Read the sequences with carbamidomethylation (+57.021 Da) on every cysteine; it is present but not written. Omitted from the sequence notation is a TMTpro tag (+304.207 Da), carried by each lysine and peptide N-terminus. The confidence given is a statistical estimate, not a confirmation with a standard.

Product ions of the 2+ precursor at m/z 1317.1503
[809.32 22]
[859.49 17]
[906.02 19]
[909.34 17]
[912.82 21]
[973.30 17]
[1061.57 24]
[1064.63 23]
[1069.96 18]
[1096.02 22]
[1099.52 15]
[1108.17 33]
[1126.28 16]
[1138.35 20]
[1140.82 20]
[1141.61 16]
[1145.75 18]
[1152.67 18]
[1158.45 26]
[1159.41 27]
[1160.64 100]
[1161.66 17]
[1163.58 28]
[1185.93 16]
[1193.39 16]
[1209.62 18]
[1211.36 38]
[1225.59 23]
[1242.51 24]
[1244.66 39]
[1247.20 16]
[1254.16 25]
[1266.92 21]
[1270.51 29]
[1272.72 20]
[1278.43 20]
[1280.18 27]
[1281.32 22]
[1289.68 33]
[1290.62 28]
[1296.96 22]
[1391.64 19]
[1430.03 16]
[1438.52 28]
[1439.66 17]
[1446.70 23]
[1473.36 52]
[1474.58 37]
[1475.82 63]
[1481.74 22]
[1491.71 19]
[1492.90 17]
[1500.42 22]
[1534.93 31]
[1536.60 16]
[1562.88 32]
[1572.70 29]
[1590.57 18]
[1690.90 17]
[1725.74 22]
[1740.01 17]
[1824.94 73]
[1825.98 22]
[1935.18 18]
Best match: ISSLDQLVEGESYVCGSIEPF
P(correct): 65%
Labelled peaks: 809.32 y7, 1061.57 b7, 1158.45 y10, 1160.64 b8, 1161.66 b8 13C, 1272.72 b9-NH3, 1289.68 b9, 1290.62 b9 13C, 1475.82 b11, 1562.88 b12, 1572.70 y14, 1725.74 b13, 1824.94 b14, 1825.98 b14 13C

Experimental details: Derived from Homo sapiens. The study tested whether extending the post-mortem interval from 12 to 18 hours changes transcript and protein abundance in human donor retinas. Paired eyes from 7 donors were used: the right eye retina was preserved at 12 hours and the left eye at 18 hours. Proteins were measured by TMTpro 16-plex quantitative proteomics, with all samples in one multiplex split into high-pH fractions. The sample: material: retina (macular punch inferior to fovea); mixed in multiplex: post-mortem interval 12 h and 18 h, 7 donors; fraction: high pH fraction 23% acetonitrile. For digestion, trypsin was used. Instrument and fragmentation method: Orbitrap Eclipse, CID. Fragment tolerance: 0.5 m/z.